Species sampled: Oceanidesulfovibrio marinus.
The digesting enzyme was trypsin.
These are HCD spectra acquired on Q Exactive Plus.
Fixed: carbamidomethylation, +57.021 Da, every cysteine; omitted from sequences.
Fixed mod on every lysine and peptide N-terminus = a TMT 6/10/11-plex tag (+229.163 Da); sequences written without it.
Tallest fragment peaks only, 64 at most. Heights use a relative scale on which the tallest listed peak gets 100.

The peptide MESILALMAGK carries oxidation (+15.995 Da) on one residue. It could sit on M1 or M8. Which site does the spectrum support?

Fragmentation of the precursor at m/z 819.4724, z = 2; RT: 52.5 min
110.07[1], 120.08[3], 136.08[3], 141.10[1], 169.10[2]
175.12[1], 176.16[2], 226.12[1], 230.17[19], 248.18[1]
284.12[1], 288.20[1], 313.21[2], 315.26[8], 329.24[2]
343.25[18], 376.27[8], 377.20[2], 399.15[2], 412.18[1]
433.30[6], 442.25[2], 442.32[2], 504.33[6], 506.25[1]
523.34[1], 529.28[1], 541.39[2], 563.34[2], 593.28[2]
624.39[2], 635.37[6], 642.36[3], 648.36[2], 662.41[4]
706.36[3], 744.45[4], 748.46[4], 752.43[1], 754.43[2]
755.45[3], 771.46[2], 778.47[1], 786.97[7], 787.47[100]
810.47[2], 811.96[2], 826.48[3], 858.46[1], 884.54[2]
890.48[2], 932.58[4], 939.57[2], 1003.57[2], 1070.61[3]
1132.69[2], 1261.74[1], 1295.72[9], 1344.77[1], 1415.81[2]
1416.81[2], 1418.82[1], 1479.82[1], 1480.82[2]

The site is M1: M[Oxidation]ESILALMAGK. A modification at M1 accounts for y4 at 635.37, y5 at 748.46 and y7 at 932.58, whereas one at M8 does not.

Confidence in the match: 0.99
Peak labels:
- y1, 376.27
- y2, 433.30
- y3, 504.33
- y4, 635.37
- y5, 748.46
- y7, 932.58
- y9, 1132.69
- y10, 1261.74
- b1, 377.20
- b2, 506.25
- b3, 593.28
- b4, 706.36
- b6, 890.48
- b7, 1003.57
- b2-CH4SO, 442.25
- b3-CH4SO, 529.28
- b4-CH4SO, 642.36
- b5-CH4SO, 755.45
- b6-CH4SO, 826.48
- b7-CH4SO, 939.57
- b8-CH4SO, 1070.61
- precursor-CH4SO 2+, 787.47
- precursor-H2O 2+, 810.47
- intact tag, 230.17